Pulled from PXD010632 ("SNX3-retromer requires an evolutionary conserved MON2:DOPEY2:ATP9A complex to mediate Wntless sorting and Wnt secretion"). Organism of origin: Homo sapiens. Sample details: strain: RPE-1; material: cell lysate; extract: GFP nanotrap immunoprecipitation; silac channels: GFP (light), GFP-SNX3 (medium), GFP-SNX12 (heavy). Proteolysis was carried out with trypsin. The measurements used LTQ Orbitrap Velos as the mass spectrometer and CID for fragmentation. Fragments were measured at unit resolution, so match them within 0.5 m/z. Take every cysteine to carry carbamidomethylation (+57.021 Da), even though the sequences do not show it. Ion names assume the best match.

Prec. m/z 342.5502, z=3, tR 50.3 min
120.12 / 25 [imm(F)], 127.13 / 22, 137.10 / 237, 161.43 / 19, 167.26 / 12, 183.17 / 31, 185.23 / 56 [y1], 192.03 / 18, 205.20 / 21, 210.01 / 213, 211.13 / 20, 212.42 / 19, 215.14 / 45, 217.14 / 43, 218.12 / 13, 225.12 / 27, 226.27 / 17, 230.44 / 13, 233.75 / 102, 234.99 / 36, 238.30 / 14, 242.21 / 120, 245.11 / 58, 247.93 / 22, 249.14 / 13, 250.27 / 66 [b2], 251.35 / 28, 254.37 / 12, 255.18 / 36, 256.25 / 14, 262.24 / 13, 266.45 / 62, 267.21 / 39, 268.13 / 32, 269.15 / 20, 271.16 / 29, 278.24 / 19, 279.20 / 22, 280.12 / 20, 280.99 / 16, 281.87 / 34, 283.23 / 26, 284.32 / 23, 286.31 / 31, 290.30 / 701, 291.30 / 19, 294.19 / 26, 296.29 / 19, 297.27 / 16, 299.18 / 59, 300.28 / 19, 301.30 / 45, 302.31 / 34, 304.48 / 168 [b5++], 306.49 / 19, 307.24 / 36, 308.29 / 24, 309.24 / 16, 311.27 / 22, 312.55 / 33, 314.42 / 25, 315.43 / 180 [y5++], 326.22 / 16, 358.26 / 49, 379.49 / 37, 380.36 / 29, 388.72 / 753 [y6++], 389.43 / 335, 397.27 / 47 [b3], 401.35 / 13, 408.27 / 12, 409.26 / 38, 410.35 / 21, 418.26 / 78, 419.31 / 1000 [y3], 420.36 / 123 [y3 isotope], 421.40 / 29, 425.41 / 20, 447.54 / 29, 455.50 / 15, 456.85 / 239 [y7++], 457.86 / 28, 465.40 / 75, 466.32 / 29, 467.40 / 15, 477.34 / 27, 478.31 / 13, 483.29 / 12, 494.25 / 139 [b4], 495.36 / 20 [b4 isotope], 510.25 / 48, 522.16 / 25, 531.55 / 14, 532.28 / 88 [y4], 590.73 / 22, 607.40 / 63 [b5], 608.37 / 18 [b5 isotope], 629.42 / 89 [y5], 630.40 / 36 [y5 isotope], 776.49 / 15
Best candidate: IK(+8.01)FPLPHR(+10.01)
Certainty: 99%
Competing matches: nothing close
Error: -1.3 ppm; Share of listed intensity explained: 45%; Measured neutral mass: 1024.629 Da